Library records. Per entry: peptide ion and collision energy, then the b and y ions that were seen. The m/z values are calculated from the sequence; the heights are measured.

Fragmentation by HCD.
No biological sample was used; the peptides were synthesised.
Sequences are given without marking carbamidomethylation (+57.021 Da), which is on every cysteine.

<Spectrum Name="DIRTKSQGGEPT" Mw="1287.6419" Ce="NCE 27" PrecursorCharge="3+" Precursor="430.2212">
<Mz>120.066 217.118 229.118 351.201 385.219 415.230 443.741 472.251 486.267 536.773 585.299 614.362 701.394 829.453 1072.538</Mz>
<height>4 31 5 3 9 4 3 12 4 100 12 9 2 3 2</height>
<annotation>"y1" "y2" "b2" "b6++" "b3" "b7++" "b8++" "b9++" "b4" "b10++" "b11++" "b5" "b6" "b7" "b10"</annotation>
</Spectrum>

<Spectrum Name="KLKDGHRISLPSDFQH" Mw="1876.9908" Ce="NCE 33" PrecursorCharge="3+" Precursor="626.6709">
<Mz>156.077 242.186 284.135 365.661 370.281 431.204 485.308 518.307 574.849 633.263 666.891 668.841 679.389 697.352 724.404 730.315 754.866 797.939 818.913 861.968 875.455 1148.690</Mz>
<height>100 6 4 2 2 6 1 2 5 2 1 1 1 6 16 8 4 6 7 4 4 2</height>
<annotation>"y1" "b2" "y2" "y6++" "b3" "y3" "b4" "b9++" "b10++" "y5" "b12++" "y11++" "b6" "y12++" "b13++" "y6" "y13++" "b14++" "y14++" "b15++" "y15++" "b10"</annotation>
</Spectrum>

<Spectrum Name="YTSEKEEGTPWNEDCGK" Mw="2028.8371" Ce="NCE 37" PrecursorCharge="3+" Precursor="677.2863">
<Mz>147.113 204.134 265.118 352.150 364.165 479.192 481.193 503.208 513.225 608.234 722.277 738.330 867.373 908.357 924.395 1005.409 1025.442 1106.457 1163.479 1292.521 1421.564</Mz>
<height>14 25 23 2 81 44 6 30 2 31 100 6 3 57 7 43 6 3 4 2 2</height>
<annotation>"y1" "y2" "b2" "b3" "y3" "y4" "b4" "y8++" "b9++" "y5" "y6" "b6" "b7" "y7" "b8" "y8" "b9" "y9" "y10" "y11" "y12"</annotation>
</Spectrum>

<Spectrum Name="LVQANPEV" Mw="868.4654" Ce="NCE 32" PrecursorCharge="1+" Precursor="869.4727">
<Mz>213.160 247.129 341.218 344.182 412.255 458.225 526.298 623.351 657.320 752.394</Mz>
<height>19 5 63 100 32 21 19 2 2 1</height>
<annotation>"b2" "y2" "b3" "y3" "b4" "y4" "b5" "b6" "y6" "b7"</annotation>
</Spectrum>

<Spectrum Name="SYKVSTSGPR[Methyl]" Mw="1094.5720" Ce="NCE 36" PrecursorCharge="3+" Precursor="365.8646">
<Mz>143.597 172.108 189.135 251.103 286.187 343.209 379.198 430.241 478.266 531.289 565.298 618.321 717.389</Mz>
<height>20 23 69 9 53 79 4 100 16 13 5 34 24</height>
<annotation>"y2++" "y3++" "y1" "b2" "y2" "y3" "b3" "y4" "b4" "y5" "b5" "y6" "y7"</annotation>
</Spectrum>

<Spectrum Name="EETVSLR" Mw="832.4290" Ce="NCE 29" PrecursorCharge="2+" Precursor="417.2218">
<Mz>175.119 259.092 288.203 375.235 474.303 575.351 704.394</Mz>
<height>11 5 8 100 29 51 3</height>
<annotation>"y1" "b2" "y2" "y3" "y4" "y5" "y6"</annotation>
</Spectrum>

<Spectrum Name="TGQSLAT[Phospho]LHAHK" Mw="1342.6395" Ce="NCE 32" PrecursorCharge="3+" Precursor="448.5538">
<Mz>147.113 159.076 246.638 284.172 287.135 355.209 374.167 429.205 485.747 492.268 529.263 605.352 621.803 786.366 857.403 970.487 1057.519</Mz>
<height>54 100 11 57 27 72 14 5 13 76 23 45 6 5 18 4 13</height>
<annotation>"y1" "b2" "y4++" "y2" "b3" "y3" "b4" "y7++" "y8++" "y4" "y9++" "y5" "y11++" "y6" "y7" "y8" "y9"</annotation>
</Spectrum>

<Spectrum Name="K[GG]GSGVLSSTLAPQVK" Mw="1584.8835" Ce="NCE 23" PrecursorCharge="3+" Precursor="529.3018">
<Mz>147.113 328.690 372.206 378.734 422.250 466.246 471.293 522.788 542.330 543.289 655.414 656.373 743.405 756.461 830.437 843.493 930.525 931.484</Mz>
<height>21 7 9 10 8 13 68 6 100 32 62 45 25 34 11 20 15 17</height>
<annotation>"y1" "b6++" "b7++" "y7++" "y8++" "b9++" "y4" "b10++" "y5" "b5" "y6" "b6" "b7" "y7" "b8" "y8" "y9" "b9"</annotation>
</Spectrum>

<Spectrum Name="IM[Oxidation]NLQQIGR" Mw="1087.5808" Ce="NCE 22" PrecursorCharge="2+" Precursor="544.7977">
<Mz>175.119 232.140 261.127 345.224 375.170 414.738 473.283 488.254 601.342 616.312 714.426 744.371 828.469 857.455 914.476 975.504</Mz>
<height>4 38 40 14 17 2 22 62 43 8 14 8 100 12 2 7</height>
<annotation>"y1" "y2" "b2" "y3" "b3" "y7++" "y4" "b4" "y5" "b5" "y6" "b6" "y7" "b7" "b8" "y8"</annotation>
</Spectrum>

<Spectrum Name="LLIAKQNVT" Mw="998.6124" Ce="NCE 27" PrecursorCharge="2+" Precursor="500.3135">
<Mz>120.066 219.134 227.175 340.259 387.229 391.250 411.297 440.784 443.771 461.235 539.392 589.330 660.367 667.450 773.452 781.493 880.561 886.536</Mz>
<height>21 5 100 11 20 12 4 7 2 5 1 16 42 3 76 31 9 7</height>
<annotation>"y1" "y2" "b2" "b3" "y7++" "b7++" "b4" "b8++" "y8++" "y4" "b5" "y5" "y6" "b6" "y7" "b7" "b8" "y8"</annotation>
</Spectrum>

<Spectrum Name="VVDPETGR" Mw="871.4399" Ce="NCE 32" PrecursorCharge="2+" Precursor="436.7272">
<Mz>175.119 199.144 280.145 314.171 333.188 337.659 462.231 559.283 674.310 773.379</Mz>
<height>5 17 17 6 12 2 6 100 35 6</height>
<annotation>"y1" "b2" "y5++" "b3" "y3" "y6++" "y4" "y5" "y6" "y7"</annotation>
</Spectrum>

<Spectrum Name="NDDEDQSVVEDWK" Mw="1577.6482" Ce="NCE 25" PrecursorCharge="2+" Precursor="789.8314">
<Mz>147.113 230.077 333.192 345.104 448.219 474.147 577.262 589.174 675.296 676.330 717.232 732.810 775.398 804.264 862.430 903.333 990.489 1002.401 1105.516 1131.444 1234.559 1246.471 1349.586 1432.550 1464.613</Mz>
<height>20 55 42 26 38 30 80 28 5 100 20 4 37 12 78 15 34 13 61 6 29 8 38 3 1</height>
<annotation>"y1" "b2" "y2" "b3" "y3" "b4" "y4" "b5" "y11++" "y5" "b6" "y12++" "y6" "b7" "y7" "b8" "y8" "b9" "y9" "b10" "y10" "b11" "y11" "b12" "y12"</annotation>
</Spectrum>

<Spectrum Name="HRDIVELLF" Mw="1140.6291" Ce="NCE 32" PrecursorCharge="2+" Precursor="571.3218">
<Mz>166.086 261.643 279.170 294.167 311.177 375.698 409.194 432.240 488.782 522.278 621.347 750.389 863.473 976.557</Mz>
<height>24 3 19 2 9 77 3 80 8 7 11 100 98 19</height>
<annotation>"y1" "b4++" "y2" "b2" "b5++" "b6++" "b3" "b7++" "b8++" "b4" "b5" "b6" "b7" "b8"</annotation>
</Spectrum>